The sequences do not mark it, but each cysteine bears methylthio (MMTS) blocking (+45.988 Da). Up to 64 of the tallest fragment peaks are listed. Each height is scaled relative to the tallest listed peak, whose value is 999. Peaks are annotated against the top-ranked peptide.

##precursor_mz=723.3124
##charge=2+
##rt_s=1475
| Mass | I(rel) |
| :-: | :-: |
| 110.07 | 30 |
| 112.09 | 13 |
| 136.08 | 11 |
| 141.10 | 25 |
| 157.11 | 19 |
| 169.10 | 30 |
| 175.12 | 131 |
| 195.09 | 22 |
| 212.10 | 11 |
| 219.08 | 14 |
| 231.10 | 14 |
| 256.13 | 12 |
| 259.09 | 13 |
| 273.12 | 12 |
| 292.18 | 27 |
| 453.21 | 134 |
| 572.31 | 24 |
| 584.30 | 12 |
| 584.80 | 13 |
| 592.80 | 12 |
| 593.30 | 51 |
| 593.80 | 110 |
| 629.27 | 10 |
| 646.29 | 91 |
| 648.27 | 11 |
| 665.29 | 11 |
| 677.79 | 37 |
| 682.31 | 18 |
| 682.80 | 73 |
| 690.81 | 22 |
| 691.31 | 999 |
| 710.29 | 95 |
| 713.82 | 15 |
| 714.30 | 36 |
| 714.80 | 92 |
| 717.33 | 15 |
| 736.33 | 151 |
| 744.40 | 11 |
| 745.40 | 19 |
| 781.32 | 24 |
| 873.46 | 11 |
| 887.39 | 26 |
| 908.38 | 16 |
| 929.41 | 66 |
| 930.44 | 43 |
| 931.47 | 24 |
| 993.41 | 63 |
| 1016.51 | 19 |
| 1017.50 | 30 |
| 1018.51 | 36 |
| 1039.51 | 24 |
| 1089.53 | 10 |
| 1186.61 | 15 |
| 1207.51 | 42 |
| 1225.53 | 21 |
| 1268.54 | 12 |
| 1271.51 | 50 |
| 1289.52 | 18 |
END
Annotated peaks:
mz,ion
175.12,y1
453.21,y3
665.29,y5
736.33,y6
908.38,y8
1289.52,y11
710.29,b6
781.32,b7
993.41,b9
1271.51,b11
157.11,y1-H2O
273.12,y2-NH3
648.27,y5-NH3
646.29,b6-CH4SO
717.33,b7-CH4SO
929.41,b9-CH4SO
1207.51,b11-CH4SO
292.18,a2
691.31,parent-CH4SO^2
714.30,parent-H2O^2
714.80,parent-NH3^2
112.09,imm. R-NH3
136.08,imm. Y
Possible sequences:
1) RYAM(ox)GDAPDYDR, probability 99%
Monoisotopic mass: 1444.6041 Da | Error: +4.2 ppm | Bond coverage: 6 of 11 | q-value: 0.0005 | Observed mass: 1444.610 Da

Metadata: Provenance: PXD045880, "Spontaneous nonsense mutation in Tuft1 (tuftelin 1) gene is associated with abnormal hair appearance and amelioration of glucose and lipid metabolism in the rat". Species: Rattus norvegicus. Experimental condition: strain: BXH6 recombinant inbred; material: liver; genotype: wild type. Proteins were subjected to digestion with trypsin. Fragmentation: HCD; instrument: Orbitrap Exploris 480.